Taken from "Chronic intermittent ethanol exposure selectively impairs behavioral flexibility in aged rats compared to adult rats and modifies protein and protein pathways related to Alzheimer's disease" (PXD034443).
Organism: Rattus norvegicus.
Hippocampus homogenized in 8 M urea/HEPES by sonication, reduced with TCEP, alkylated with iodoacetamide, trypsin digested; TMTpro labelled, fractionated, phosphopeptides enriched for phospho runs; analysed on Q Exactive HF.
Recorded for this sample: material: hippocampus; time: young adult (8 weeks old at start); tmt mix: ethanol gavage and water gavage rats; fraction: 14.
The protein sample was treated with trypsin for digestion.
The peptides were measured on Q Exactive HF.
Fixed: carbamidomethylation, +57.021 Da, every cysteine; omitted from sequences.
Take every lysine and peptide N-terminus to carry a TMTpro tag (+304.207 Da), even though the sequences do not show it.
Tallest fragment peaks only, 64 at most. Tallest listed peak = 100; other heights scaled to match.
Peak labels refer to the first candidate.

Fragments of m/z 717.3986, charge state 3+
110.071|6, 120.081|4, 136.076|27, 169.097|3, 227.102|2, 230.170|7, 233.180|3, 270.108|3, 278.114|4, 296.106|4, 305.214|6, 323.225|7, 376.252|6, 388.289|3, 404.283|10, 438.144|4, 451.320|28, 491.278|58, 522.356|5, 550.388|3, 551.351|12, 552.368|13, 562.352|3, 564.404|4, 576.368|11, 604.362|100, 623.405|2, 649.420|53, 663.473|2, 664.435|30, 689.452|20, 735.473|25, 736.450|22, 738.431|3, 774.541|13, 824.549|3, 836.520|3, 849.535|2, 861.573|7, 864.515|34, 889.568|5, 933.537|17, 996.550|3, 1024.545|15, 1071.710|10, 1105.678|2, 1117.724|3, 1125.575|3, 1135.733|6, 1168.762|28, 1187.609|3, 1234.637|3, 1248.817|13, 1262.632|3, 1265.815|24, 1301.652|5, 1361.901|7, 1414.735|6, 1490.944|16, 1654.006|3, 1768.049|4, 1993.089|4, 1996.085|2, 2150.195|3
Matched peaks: 451.320 -> y1 | 552.368 -> y2 | 649.420 -> y3 | 736.450 -> y4 | 849.535 -> y5 | 404.283 -> b1 | 551.351 -> b2 | 664.435 -> b3 | 735.473 -> b4 | 864.515 -> b5 | 1024.545 -> b6 | 1187.609 -> b7 | 1301.652 -> b8 | 1414.735 -> b9 | 836.520 -> a5 | 996.550 -> a6 | 438.144 -> CYN internal | 120.081 -> imm(F) | 136.076 -> imm(Y) | 305.214 -> whole tag
Call: VFLAECYNLSPTK (99%)
Mods: only the fixed ones
Calculated mass: 2149.1739 Da
Bonds covered: 12 of 12
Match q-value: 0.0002
Source protein: NT-3 growth factor receptor (Ntrk3, Q03351)
Position in protein: 552-564
Species: Rattus norvegicus
Neutral mass: 2149.174 Da
Residues the ladder does not order: none